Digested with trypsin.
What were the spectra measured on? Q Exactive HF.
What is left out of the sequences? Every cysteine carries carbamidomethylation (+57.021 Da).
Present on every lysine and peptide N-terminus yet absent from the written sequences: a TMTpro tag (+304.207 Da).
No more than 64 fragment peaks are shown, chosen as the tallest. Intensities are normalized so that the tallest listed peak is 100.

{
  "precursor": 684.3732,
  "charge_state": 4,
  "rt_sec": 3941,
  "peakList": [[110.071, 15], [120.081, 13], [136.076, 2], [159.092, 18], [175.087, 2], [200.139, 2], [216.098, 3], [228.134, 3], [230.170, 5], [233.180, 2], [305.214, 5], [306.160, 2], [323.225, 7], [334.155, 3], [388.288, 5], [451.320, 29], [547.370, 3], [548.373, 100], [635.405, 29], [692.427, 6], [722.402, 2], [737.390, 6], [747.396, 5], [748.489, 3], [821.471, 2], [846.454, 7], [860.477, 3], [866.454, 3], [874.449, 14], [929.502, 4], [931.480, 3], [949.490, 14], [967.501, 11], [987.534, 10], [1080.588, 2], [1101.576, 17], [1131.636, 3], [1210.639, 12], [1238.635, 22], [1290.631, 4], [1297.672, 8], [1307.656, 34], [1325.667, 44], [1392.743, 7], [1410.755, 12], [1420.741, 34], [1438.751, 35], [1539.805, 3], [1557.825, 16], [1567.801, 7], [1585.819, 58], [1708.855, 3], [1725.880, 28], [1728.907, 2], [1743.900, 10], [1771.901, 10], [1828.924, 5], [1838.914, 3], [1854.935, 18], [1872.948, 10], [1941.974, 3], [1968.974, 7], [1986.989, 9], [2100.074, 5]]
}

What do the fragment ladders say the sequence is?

Neutral precursor mass: 2733.464 Da, from m/z 684.3732 at charge 4+.

From the C-terminus, the y series, with water plus one proton (19.018) as its origin:
y1 451.320: +432.302 = K(+304.21)
y2 548.373: +97.053 = P
y3 635.405: +87.032 = S
y4 748.489: +113.084 = L/I
From the final y ion to the whole peptide (MH+): 1985.98 = a gap that this step does not resolve

For the b series, read from the N-terminus and start from a proton (1.007):
b 737.390: +736.383 = a gap that this step does not resolve
b 874.449: +137.059 = H
b 987.534: +113.085 = L/I
b 1101.576: +114.042 = N
b 1238.635: +137.059 = H
b 1325.667: +87.032 = S
b 1438.751: +113.084 = L/I
b 1585.819: +147.068 = F
b 1771.901: +186.082 = W
b 1872.948: +101.047 = T
b 1986.989: +114.041 = N
b 2100.074: +113.085 = L/I
Subtracting water and the last b ion from MH+: 616.39 = a gap that this step does not resolve

The steps fix [736.383]HLNHSLFWTNLSPK, where a mass stands for residues that they leave open. Leu and Ile weigh the same, so both are written L.

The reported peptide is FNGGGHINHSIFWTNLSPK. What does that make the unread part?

736.383: (tmtpro)-FNGGG, 736.383 by calculation
Peptide mass: 2733.464 Da (calculated).

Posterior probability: 0.99
Assigned peaks: {"451.320": "y_1", "548.373": "y_2", "635.405": "y_3", "748.489": "y_4", "737.390": "b_5", "874.449": "b_6", "987.534": "b_7", "1101.576": "b_8", "1238.635": "b_9", "1325.667": "b_10", "1438.751": "b_11", "1585.819": "b_12", "1771.901": "b_13", "1872.948": "b_14", "1986.989": "b_15", "2100.074": "b_16", "1307.656": "b_10-H2O", "1420.741": "b_11-H2O", "1567.801": "b_12-H2O", "1854.935": "b_14-H2O", "1968.974": "b_15-H2O", "846.454": "a_6", "1210.639": "a_9", "1297.672": "a_10", "1410.755": "a_11", "1557.825": "a_12", "1743.900": "a_13", "200.139": "internal IN-CO", "216.098": "internal TN", "228.134": "internal IN", "306.160": "internal FW-CO", "334.155": "internal FW", "110.071": "imm(H)", "120.081": "imm(F)", "159.092": "imm(W)", "305.214": "whole tag"}
Apparently also in the isolation window: EAGAGGLSIAVEGPSK/3 at m/z 684.39, with y_4 692.427, b_6 747.396, y_5 821.471, b_7 860.477, b_10 1131.636